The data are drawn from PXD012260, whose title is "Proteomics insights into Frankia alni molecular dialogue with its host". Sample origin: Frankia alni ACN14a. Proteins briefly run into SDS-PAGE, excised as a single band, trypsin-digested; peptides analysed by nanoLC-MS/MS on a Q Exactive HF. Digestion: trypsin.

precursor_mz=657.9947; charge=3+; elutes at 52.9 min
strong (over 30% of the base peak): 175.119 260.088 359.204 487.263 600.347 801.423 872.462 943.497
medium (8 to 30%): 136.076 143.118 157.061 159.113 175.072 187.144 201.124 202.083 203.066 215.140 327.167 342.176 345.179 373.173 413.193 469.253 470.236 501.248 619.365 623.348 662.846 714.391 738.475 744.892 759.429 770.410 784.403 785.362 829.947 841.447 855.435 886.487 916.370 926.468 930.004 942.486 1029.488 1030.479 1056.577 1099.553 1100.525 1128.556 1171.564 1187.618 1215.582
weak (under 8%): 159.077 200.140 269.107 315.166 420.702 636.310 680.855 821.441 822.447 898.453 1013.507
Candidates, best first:
#1 SDGLFQHMLAASNLQPSR (99%)
Modifications: none
Formula: C84H134N26O27S
Calculated mass: 1970.9632 Da
Error: -0.5 ppm
Intensity explained: 65%
Cleavages seen: 14 of 17
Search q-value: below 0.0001
Source protein: Uncharacterized protein (FRAAL1240, Q0RRB9)
Measured neutral mass: 1970.962 Da
Order not fixed by the main ion series: S1-D2, F5-Q6, P16-S17
Annotation: y1 +R 175.119, y3 +PS 359.204, y4 +Q 487.263, y5 +L 600.347, y6 +N 714.391, y7 +S 801.423, y8 +A 872.462, y9 +A 943.497, y10 +L 1056.577, y11 +M 1187.618, y12++ +H 662.846, b2 +SD 203.066, b3 +G 260.088, b4 +L 373.173, b7 +FQH 785.362, b9 +ML 1029.488, b10 +A 1100.525, b11 +A 1171.564, y3-NH3 342.176, y4-H2O 469.253, y4-NH3 470.236, y7-NH3 784.403, y8-NH3 855.435, y9-NH3 926.468, a2 175.072, a4 345.179, int. AS 159.077, int. SN 202.083, int. HM 269.107, int. SNL 315.166, int. FQH 413.193